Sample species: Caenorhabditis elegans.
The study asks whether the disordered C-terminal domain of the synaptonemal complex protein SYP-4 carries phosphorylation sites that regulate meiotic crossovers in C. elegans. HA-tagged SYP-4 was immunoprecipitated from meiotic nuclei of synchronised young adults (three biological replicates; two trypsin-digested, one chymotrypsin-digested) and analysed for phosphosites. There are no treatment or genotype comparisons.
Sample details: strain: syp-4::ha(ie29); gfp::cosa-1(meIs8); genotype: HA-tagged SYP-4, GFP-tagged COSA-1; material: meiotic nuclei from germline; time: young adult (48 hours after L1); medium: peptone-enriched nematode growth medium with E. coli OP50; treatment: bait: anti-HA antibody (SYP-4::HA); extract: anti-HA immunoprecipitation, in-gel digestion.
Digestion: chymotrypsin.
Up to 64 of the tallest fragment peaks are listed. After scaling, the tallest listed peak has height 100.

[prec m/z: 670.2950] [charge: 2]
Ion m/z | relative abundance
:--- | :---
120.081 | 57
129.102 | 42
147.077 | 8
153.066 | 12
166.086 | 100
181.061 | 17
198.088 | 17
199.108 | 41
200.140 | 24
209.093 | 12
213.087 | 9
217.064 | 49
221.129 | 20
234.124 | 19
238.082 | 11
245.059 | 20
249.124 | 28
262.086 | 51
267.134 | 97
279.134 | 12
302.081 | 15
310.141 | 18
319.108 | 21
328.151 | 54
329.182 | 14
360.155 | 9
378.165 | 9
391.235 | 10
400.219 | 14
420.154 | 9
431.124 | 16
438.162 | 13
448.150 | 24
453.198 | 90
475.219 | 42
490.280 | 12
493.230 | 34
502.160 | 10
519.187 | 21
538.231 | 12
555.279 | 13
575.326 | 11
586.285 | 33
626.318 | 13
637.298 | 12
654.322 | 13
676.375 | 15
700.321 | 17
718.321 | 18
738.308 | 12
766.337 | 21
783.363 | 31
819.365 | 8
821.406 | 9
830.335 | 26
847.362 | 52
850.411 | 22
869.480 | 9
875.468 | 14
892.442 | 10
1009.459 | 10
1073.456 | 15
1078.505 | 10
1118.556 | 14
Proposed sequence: M(+15.99)NGEAKAEPETF - very high
Formula: C56H86N14O22S; Calculated mass: 1338.5762 Da; Explained intensity: 60%; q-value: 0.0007; Source protein: Probable sodium/potassium-transporting ATPase subunit beta-3 (nkb-3, Q9XUY5); Species: Caenorhabditis elegans; Measured neutral mass: 1338.575 Da; Order not fixed by the main ion series: M1-N2, K6-A7, P9-E10
Annotated peaks: 166.086 y1; 267.134 y2; 493.230 y4; 821.406 y7; 892.442 y8; 1078.505 y10; 262.086 b2; 319.108 b3; 448.150 b4; 519.187 b5; 718.321 b7; 847.362 b8; 1073.456 b10; 249.124 y2-H2O; 378.165 y3-H2O; 475.219 y4-H2O; 198.088 b2-CH4SO; 245.059 b2-NH3; 302.081 b3-NH3; 431.124 b4-NH3; 502.160 b5-NH3; 654.322 b7-CH4SO; 783.363 b8-CH4SO; 830.335 b8-NH3; 1009.459 b10-CH4SO; 420.154 a4; 819.365 a8; 200.140 int(AK); 310.141 int(PET-H2O); 328.151 int(PET); 329.182 int(EAK); 400.219 int(EAKA); 120.081 F immonium